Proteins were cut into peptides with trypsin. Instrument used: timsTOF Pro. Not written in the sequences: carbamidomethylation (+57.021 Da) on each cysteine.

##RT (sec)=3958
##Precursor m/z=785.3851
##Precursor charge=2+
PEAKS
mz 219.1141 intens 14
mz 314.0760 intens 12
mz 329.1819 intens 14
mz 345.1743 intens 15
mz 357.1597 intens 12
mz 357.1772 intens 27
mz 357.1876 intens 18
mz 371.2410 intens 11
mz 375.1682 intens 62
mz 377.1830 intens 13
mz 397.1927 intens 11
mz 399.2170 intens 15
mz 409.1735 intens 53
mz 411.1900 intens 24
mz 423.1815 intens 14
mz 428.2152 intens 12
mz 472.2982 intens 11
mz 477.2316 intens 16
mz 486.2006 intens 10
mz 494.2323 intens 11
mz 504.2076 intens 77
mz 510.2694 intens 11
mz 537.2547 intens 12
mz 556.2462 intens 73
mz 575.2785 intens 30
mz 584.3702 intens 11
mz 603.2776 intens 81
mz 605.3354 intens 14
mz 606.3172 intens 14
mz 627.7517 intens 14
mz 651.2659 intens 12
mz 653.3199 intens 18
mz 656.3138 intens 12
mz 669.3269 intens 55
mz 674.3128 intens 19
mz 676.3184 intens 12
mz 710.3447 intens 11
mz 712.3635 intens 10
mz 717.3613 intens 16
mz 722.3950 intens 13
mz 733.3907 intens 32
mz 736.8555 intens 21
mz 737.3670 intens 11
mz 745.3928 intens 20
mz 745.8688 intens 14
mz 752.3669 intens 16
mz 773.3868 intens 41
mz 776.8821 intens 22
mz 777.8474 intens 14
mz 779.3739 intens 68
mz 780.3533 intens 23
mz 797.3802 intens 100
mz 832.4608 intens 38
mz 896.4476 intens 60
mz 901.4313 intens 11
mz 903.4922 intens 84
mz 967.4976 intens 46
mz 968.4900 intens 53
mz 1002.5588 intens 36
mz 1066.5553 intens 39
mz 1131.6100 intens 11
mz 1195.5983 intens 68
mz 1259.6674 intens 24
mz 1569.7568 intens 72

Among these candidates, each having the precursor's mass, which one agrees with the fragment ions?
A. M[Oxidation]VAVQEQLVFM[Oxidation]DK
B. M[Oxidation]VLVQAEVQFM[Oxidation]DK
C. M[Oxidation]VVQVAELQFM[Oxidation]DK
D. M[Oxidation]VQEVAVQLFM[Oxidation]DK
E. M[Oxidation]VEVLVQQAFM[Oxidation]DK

M[Oxidation]VQEVAVQLFM[Oxidation]DK, listed as D. The b and y ion matches total 4 for A, 2 for B, 4 for C, 14 for D and 2 for E.

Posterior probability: 99%
Annotation: 409.1735 -> y3 | 556.2462 -> y4 | 669.3269 -> y5 | 797.3802 -> y6 | 896.4476 -> y7 | 967.4976 -> y8 | 1066.5553 -> y9 | 1195.5983 -> y10 | 375.1682 -> b3 | 504.2076 -> b4 | 603.2776 -> b5 | 674.3128 -> b6 | 773.3868 -> b7 | 901.4313 -> b8 | 345.1743 -> y3-CH4SO | 779.3739 -> y6-H2O | 780.3533 -> y6-NH3 | 903.4922 -> y8-CH4SO | 1002.5588 -> y9-CH4SO | 653.3199 -> y11-H2O++ | 357.1597 -> b3-H2O | 486.2006 -> b4-H2O | 656.3138 -> b6-H2O | 219.1141 -> a2 | 745.3928 -> a7 | 776.8821 -> p-NH3++ | 1569.7568 -> p | 357.1772 -> int. VQE | 428.2152 -> int. QEVA